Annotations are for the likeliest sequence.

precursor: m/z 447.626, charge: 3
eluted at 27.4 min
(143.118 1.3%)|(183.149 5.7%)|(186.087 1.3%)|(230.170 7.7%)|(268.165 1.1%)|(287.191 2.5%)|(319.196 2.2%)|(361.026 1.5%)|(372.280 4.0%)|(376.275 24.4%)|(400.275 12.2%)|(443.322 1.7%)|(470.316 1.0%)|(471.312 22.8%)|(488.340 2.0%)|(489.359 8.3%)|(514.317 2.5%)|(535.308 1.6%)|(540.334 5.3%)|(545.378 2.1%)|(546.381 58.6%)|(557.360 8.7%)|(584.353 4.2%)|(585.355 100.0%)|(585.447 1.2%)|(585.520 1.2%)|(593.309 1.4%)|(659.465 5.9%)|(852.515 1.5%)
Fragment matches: y1 +K[TMT6plex] 376.275, y2 +I 489.359, y3 +G 546.381, y4 +L 659.465, b1 +[TMT6plex]-G 287.191, b2 +I 400.275, b3 +A 471.312, b4 +N 585.355, b7 +PLG 852.515, a2 372.280, a3 443.322, a4 557.360, int(AN) 186.087, int(PLG) 268.165, intact tag 230.170
Rank 1: [TMT6plex]-GIANPLGIK[TMT6plex], probability 0.99
Matched intensity: 89%; Cleavages seen: 8 of 8; Stretches of unproven order: none

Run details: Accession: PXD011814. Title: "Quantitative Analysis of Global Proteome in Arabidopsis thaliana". This one is from Arabidopsis thaliana. Sample conditions: material: seedling. The digesting enzyme was trypsin. MS/MS on Q Exactive, fragmentation by HCD.